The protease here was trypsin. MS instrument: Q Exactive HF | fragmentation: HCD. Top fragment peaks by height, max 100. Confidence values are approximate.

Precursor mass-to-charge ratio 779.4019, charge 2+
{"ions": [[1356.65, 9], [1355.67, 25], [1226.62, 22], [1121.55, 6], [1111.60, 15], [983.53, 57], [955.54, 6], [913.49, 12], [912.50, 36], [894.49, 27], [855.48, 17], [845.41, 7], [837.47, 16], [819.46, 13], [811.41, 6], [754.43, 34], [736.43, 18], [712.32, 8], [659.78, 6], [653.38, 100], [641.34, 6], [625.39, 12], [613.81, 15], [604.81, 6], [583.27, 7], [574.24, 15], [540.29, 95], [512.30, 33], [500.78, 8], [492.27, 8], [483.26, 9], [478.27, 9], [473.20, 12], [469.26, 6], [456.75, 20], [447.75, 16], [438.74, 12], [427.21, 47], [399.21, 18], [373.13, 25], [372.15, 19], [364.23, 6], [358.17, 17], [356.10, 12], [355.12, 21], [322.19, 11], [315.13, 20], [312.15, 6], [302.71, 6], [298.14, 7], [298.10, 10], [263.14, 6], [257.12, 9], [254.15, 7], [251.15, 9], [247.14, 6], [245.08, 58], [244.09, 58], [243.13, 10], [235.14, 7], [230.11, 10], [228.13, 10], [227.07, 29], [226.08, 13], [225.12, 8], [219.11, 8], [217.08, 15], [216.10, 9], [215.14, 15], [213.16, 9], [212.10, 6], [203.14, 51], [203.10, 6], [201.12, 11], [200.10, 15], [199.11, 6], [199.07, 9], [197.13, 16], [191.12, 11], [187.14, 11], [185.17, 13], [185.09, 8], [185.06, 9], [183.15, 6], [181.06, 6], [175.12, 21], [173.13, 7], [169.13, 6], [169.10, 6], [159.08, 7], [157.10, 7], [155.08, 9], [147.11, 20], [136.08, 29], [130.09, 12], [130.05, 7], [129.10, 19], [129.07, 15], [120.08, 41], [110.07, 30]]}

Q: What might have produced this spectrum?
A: AFAHLITTGAQDELA - 99%

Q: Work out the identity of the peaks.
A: 203.14 [y2], 219.11 [b2], 427.21 [b4], 540.29 [b5], 653.38 [b6], 754.43 [b7], 855.48 [b8], 912.50 [b9], 456.75 [b9(2+)], 983.53 [b10], 492.27 [b10(2+)], 1111.60 [b11], 1226.62 [b12], 613.81 [b12(2+)], 1355.67 [b13], 837.47 [b8-H2O], 894.49 [b9-H2O], 447.75 [b9-H2O(2+)], 483.26 [b10-H2O(2+)], 604.81 [b12-H2O(2+)], 191.12 [a2], 399.21 [a4], 512.30 [a5], 625.39 [a6], 955.54 [a10], 129.07 [internal GA], 159.08 [internal TG], 185.09 [internal TT-H2O], 187.14 [internal IT-CO], 197.13 [internal IT-H2O], 200.10 [internal AQ], 203.10 [internal TT], 212.10 [internal TGA-H2O], 215.14 [internal IT], 216.10 [internal QD-CO], 217.08 [internal DE-CO], 225.12 [internal EL-H2O], 227.07 [internal DE-H2O], 230.11 [internal TGA], 243.13 [internal EL], 244.09 [internal QD], 245.08 [internal DE], 251.15 [internal HL], 257.12 [internal GAQ], 315.13 [internal AQD], 322.19 [internal AHL], 355.12 [internal QDE-H2O], 364.23 [internal HLI], 372.15 [internal GAQD], 373.13 [internal QDE], 469.26 [internal FAHL], 110.07 [immonium H], 120.08 [immonium F]

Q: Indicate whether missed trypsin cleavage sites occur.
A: No missed sites.

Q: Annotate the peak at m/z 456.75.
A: Assignment for m/z 456.75: b9(2+), i.e. the first 9 residues (AFAHLITTG), charge 2+.

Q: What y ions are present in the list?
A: y2.